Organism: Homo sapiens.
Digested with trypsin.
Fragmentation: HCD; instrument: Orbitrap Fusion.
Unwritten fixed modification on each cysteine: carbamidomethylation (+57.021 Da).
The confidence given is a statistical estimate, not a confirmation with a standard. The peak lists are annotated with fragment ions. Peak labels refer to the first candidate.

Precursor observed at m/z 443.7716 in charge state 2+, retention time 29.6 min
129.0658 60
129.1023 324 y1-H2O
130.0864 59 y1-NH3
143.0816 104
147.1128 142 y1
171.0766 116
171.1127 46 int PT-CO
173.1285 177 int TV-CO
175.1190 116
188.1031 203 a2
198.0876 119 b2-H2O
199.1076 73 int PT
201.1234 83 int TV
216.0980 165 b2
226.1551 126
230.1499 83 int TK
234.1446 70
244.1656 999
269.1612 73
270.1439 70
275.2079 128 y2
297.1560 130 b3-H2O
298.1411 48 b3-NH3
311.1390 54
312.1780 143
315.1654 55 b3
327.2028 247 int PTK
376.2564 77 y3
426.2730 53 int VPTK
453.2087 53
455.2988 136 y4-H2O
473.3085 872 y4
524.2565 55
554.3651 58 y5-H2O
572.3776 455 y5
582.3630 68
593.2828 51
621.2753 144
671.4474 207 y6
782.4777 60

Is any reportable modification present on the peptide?
No, nothing to report.

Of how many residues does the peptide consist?
Residue count: 8.

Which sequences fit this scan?
NTVVPTKK (prob. 0.99)

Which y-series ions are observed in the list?
y1, y2, y3, y4, y5 and y6.